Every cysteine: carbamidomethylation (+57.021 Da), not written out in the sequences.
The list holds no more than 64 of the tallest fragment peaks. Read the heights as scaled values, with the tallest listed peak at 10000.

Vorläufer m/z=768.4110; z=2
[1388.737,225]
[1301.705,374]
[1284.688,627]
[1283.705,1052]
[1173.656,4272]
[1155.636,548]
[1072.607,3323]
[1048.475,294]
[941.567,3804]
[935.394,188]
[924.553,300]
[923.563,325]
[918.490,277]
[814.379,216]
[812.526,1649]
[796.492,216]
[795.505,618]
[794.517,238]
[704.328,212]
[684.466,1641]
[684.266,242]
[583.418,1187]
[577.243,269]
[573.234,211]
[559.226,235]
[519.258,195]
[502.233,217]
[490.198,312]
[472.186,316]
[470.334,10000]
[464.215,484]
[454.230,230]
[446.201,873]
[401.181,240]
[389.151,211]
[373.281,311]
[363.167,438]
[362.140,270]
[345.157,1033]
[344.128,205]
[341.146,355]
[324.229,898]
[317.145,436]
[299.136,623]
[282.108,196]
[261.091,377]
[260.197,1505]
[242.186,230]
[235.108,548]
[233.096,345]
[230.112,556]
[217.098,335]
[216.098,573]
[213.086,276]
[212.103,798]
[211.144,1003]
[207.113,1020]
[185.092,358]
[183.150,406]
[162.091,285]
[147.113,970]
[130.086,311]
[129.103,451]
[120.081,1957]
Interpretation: FSQTMEQTLPLLK - almost certain, 99%
Calculated monoisotopic mass: 1534.8065 Da
Precursor mass error: +0.6 ppm
Share of listed intensity explained: 91%
Bonds covered: 12 of 12
Precursor neutral mass: 1534.807 Da
Ions assigned:
120.081: imm(F)
129.103: y1-H2O
130.086: y1-NH3
147.113: y1
183.150: internal LP-CO
207.113: a2
211.144: internal LP
212.103: internal QT-H2O
216.098: internal SQ
217.098: b2-H2O
230.112: internal QT
233.096: internal TM
235.108: b2
242.186: y2-H2O
260.197: y2
261.091: internal ME
299.136: internal SQT-H2O
317.145: internal SQT
324.229: internal LPL
344.128: internal TME-H2O
345.157: b3-H2O
362.140: internal TME
363.167: b3
373.281: y3
389.151: internal MEQ
446.201: b4-H2O
464.215: b4
470.334: y4
490.198: internal QTME
577.243: b5-H2O
583.418: y5
684.466: y6
794.517: y7-H2O
795.505: y7-NH3
812.526: y7
923.563: y8-H2O
935.394: b8-H2O
941.567: y8
1048.475: b9-H2O
1072.607: y9
1155.636: y10-H2O
1173.656: y10
1283.705: y11-H2O
1284.688: y11-NH3
1301.705: y11
1388.737: y12

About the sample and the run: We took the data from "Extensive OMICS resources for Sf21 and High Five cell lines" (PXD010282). The study's record names Spodoptera frugiperda and Trichoplusia ni. Proteins were cut into peptides with trypsin. Fragment m/z values are singly charged equivalents where a charge could be assigned, and as recorded otherwise.